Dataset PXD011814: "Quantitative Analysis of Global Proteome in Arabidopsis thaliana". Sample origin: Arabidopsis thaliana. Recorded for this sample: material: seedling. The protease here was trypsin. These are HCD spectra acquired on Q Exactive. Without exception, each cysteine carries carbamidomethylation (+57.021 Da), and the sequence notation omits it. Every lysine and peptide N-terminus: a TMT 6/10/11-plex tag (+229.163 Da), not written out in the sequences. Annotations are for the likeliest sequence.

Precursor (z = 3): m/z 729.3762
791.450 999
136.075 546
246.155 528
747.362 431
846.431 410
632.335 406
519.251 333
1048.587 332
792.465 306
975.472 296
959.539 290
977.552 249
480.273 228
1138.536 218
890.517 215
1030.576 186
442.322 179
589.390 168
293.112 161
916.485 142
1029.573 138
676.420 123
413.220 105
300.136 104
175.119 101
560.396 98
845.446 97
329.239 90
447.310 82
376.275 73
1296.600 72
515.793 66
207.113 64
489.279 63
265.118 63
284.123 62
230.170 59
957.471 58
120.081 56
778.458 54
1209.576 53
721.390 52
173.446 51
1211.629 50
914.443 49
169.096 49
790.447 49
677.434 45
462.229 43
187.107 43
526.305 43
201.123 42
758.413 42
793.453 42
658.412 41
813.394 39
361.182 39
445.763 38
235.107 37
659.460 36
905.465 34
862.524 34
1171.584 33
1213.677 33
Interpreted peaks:
175.119 → y1+ +R
246.155 → y2+ +A
361.182 → y3+ +D
462.229 → y4+ +T
519.251 → y5+ +G
632.335 → y6+ +L
747.362 → y7+ +D
846.431 → y8+ +V
975.472 → y9+ +E
1138.536 → y10+ +Y
1209.576 → y11+ +A
1296.600 → y12+ +S
329.239 → b1+ +V
442.322 → b2+ +L
589.390 → b3+ +F
676.420 → b4+ +S
791.450 → b5+ +D
890.517 → b6+ +V
977.552 → b7+ +S
1048.587 → b8+ +A
957.471 → y9-H2O+
658.412 → b4-H2O+
959.539 → b7-H2O+
1030.576 → b8-H2O+
862.524 → a6+
169.096 → internal VS-H2O
187.107 → internal VS
207.113 → internal FS-CO
235.107 → internal FS
265.118 → internal YE-CO
293.112 → internal YE
120.081 → imm. F
136.075 → imm. Y
230.170 → whole tag
Ranked matches:
#1 VLFSDVSAYEVDLGTDAR, 0.99
Modifications: only the fixed ones
Error: -1.7 ppm
Intensity explained: 75%
Bond coverage: 17 of 17
Order taken from the database: none